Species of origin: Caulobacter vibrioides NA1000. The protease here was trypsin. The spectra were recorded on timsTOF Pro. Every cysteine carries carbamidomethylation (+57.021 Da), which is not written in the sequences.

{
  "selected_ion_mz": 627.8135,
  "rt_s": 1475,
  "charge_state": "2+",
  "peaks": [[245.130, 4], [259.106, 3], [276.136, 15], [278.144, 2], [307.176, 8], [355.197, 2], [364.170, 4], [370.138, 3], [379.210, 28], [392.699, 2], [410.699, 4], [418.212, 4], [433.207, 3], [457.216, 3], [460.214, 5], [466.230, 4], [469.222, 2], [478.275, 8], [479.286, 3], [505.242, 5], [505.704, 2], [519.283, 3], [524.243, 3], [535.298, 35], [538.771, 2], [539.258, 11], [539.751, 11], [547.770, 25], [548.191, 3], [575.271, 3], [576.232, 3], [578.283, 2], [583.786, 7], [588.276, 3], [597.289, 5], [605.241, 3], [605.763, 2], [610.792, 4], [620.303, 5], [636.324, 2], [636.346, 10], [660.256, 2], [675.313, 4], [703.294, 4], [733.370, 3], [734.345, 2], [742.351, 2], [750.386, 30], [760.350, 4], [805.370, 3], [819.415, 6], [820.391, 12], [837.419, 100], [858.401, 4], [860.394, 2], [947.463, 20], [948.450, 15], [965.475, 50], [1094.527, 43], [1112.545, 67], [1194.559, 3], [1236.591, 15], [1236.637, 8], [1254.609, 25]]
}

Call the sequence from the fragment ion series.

Converting the precursor at m/z 627.8135 (2+) to neutral mass gives 1253.612 Da.

From a start of water plus a proton (19.018), the y ions read from the C-terminal end:
y? 379.210: +360.192 = an open gap
y? 478.275: +99.065 = V
y? 535.298: +57.023 = G
y? 636.346: +101.048 = T
y? 750.386: +114.040 = N
y? 837.419: +87.033 = S
y? 965.475: +128.056 = Q
y? 1112.545: +147.070 = F
Spacing between the final y ion and MH+: 142.07 = tentatively A + A

Beginning at a proton (1.007), read the b ions from the N-terminus:
b? 418.212: +417.205 = an open gap
b? 505.242: +87.030 = S

These singly charged ions give only part of the sequence: [gap 142.07]FQSNTGV[gap 360.192].

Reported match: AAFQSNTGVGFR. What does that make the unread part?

The gap of 142.07 is AA, calculated 142.074.
The gap of 360.192 is GFR, calculated 360.191.
Total: 1253.615 Da calculated, 1253.612 Da from the precursor.

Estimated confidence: 99%
Peak assignments:
837.419	y8
1112.545	y10
965.475	y9
1094.527	y10-H2O
535.298	y5
750.386	y7
379.210	y3
547.770	y10-H2O²⁺
947.463	y9-H2O
276.136	int. FQ
948.450	y9-NH3
820.391	y8-NH3
636.346	y6
478.275	y4
583.786	y11-NH3²⁺
819.415	y8-H2O
505.242	b5
858.401	b9-H2O
410.699	y8-NH3²⁺
418.212	b4
703.294	b7-NH3
733.370	y7-NH3